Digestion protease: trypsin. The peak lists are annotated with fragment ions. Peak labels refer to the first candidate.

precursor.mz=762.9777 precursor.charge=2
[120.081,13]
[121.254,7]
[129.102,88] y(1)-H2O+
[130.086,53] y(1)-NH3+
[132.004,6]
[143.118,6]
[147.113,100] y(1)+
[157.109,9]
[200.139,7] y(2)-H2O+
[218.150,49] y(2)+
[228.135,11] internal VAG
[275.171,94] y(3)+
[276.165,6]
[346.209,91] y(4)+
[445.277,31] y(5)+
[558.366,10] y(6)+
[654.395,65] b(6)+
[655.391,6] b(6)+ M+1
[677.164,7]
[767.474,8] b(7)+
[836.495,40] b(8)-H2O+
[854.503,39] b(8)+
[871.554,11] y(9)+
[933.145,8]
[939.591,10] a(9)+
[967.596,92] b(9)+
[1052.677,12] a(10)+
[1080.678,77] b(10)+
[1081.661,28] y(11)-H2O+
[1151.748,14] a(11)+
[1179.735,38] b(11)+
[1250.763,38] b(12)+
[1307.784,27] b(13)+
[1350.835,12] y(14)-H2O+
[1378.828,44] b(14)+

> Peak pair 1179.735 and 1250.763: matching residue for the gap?
The two peaks differ by 71.028; this matches alanine (A), residue mass 71.037.

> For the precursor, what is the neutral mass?
Applying (m/z − 1.00728) × 2 yields 1523.941 Da.

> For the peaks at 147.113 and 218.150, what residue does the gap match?
The step is 71.037; alanine (A) has residue mass 71.037 and matches it.

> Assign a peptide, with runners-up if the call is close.
RVVALDLSLLVAGAK - near certain

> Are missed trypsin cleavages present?
Cleavage did not occur after R1; the total is 1.

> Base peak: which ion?
The ion y(1)+ accounts for m/z 147.113: the last residue (K), charge 1+.

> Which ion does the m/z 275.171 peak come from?
Ion: y(3)+. m/z: 275.171. Corresponds to the last 3 residues (GAK), charge 1+.